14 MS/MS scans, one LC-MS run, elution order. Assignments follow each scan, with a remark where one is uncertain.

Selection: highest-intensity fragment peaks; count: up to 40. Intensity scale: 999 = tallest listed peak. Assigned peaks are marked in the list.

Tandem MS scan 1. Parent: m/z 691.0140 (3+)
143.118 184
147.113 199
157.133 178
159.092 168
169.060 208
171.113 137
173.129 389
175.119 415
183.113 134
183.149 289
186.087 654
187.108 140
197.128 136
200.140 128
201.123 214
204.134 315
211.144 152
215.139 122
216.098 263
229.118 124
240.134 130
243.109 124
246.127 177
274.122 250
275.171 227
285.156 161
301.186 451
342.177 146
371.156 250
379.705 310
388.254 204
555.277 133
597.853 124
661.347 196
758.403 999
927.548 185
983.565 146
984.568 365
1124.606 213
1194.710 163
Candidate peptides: unassigned

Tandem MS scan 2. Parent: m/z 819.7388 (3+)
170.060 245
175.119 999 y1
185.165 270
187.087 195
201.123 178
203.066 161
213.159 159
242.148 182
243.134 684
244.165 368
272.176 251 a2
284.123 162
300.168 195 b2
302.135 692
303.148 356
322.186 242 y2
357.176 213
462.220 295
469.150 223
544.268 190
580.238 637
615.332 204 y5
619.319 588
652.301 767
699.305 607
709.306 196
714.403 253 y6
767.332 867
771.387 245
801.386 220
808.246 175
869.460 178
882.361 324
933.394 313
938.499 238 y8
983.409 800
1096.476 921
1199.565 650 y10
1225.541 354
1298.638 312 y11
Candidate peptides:
  IWQC[Carbamidomethyl]GGTLEIVTC[Carbamidomethyl]SHVGHVFR picked at isotope +1 (prob. 90%)
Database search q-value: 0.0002
Taxon: Homo sapiens

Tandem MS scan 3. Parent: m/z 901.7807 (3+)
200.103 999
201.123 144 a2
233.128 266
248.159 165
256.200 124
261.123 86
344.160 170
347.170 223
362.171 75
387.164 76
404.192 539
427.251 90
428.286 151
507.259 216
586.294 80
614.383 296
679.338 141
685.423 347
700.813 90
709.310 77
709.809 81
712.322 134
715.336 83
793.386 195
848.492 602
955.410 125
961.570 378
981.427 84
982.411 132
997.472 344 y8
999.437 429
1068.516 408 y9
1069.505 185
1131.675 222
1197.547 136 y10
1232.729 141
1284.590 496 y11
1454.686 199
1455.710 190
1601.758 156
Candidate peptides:
  DLNESPVKSFVSISEATDC[Carbamidomethyl]LVDFK picked at isotope +3 (prob. 60%)

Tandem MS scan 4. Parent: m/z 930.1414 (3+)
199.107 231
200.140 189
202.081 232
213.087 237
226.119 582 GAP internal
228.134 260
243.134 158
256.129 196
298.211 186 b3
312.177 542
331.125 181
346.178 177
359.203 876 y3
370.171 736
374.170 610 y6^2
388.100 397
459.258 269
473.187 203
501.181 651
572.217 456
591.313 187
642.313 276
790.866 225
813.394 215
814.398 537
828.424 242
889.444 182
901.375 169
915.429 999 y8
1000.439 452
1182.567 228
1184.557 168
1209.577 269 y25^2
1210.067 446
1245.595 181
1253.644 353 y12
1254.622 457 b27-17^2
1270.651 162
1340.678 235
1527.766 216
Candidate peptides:
  ALLAGGPDEADRGAPAAPGALPALC[Carbamidomethyl]DPSR picked at isotope +2 (prob. 60%)

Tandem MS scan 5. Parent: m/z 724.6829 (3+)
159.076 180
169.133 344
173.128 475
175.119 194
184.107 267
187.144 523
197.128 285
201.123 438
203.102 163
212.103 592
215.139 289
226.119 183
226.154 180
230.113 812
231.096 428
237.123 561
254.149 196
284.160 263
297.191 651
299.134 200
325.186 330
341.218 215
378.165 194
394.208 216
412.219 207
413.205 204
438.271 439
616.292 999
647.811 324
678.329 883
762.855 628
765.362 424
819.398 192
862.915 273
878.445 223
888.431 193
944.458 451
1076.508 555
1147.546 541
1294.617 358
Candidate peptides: none found

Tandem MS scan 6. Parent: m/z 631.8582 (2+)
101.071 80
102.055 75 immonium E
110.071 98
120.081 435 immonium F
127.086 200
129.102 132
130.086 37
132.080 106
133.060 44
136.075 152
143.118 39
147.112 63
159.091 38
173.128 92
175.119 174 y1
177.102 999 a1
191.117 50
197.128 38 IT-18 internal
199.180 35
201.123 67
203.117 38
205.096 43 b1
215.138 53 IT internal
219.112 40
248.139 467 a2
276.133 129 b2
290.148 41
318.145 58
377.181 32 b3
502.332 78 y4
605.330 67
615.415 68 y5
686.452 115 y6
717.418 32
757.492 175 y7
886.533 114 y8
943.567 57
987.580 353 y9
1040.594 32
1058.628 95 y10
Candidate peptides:
  [Carbamidomethyl]-FATEAAITILR (prob. 85%)
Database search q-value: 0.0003
Taxon: Homo sapiens

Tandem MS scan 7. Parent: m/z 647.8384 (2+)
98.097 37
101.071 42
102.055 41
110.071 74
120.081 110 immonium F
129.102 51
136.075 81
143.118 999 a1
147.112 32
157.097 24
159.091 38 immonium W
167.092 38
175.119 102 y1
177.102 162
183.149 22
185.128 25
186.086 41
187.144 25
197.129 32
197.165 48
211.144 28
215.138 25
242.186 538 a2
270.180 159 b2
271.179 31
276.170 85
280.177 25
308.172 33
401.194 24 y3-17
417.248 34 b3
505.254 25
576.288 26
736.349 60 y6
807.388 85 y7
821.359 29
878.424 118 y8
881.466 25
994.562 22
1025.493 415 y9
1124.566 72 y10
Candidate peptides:
  [Carbamidomethyl]-IVFAAGNFWGR (prob. 85%)
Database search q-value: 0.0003
Taxon: Homo sapiens

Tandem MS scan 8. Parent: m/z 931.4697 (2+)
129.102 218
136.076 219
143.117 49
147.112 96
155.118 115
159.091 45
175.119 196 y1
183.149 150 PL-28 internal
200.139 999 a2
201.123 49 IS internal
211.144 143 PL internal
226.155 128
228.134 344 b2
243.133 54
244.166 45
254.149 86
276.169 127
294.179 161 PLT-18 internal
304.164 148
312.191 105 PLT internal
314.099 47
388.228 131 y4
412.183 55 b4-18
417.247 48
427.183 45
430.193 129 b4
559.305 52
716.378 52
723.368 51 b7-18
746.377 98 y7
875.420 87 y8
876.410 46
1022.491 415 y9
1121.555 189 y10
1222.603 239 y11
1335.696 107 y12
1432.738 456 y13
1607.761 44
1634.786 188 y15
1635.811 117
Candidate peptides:
  [Carbamidomethyl]-GISDPLTVFEQTEAAAR (prob. 70%)

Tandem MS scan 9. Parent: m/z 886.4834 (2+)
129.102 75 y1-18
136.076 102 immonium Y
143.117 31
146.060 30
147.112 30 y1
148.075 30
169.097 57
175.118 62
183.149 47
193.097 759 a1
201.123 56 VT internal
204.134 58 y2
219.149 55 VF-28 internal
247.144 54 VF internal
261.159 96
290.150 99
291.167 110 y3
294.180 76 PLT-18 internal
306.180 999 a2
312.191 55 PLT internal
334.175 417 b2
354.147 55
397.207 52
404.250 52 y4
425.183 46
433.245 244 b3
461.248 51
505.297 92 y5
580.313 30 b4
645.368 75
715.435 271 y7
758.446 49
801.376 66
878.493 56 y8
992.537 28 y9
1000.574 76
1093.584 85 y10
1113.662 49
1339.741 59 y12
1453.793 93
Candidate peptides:
  [Carbamidomethyl]-YIVFVTNYPLTISGK (prob. 75%)

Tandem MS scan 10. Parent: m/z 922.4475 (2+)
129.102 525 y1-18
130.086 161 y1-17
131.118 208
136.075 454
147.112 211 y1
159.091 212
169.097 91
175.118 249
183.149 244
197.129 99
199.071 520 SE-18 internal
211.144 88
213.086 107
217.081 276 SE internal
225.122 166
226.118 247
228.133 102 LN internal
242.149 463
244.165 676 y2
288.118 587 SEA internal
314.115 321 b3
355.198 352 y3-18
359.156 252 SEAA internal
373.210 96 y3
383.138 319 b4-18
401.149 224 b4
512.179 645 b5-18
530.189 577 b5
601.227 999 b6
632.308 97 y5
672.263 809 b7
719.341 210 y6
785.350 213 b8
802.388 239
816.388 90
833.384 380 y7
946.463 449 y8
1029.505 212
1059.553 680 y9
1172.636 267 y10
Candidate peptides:
  C[Pyro-carbamidomethyl]AVSEAAIILNSC[Carbamidomethyl]VEPK (prob. 70%)

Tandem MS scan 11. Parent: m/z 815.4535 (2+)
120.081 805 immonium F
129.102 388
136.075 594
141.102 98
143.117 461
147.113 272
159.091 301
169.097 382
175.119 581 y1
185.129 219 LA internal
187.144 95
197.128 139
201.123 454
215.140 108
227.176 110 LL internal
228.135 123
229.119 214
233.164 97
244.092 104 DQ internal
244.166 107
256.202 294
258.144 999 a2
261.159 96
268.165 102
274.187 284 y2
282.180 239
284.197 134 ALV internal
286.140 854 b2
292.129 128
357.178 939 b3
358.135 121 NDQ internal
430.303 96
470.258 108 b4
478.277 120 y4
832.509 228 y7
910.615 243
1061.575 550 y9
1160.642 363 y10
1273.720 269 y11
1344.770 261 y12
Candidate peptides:
  [Carbamidomethyl]-DLALVNDQLLGFVR (prob. 65%)

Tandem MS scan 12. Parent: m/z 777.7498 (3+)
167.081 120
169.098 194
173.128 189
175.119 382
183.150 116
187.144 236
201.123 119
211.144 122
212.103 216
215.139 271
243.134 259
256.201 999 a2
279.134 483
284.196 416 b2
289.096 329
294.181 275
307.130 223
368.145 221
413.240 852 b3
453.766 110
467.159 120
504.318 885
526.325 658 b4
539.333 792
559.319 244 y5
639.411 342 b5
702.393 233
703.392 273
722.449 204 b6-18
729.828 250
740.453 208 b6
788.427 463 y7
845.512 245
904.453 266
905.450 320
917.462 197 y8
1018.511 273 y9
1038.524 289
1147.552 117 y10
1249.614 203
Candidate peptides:
  [Carbamidomethyl]-LLEIITTTIEETETQNQGIK (prob. 75%)

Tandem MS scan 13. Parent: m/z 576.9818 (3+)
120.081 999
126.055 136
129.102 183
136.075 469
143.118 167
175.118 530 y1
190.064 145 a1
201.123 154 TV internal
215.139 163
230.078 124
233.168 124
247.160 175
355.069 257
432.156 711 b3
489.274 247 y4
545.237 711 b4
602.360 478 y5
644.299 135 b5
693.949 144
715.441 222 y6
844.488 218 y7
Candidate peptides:
  [Carbamidomethyl]-C[Carbamidomethyl]VDLVIQELINTVR (prob. 75%)

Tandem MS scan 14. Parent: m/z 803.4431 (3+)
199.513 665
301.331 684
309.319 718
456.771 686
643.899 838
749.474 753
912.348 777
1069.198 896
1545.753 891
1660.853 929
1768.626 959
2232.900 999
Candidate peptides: none found

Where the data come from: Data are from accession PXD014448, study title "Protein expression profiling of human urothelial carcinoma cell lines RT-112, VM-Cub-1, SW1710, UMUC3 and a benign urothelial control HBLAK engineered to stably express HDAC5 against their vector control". Origin (species): Homo sapiens. Experimental condition: strain: RT-112; material: cultured cells; genotype: HDAC5 overexpression (lentiviral); health: urothelial carcinoma; medium: DMEM GlutaMAX with 10% fetal calf serum. The enzyme used for digestion was trypsin. Peptides were fragmented with HCD and the spectra were recorded on Q Exactive.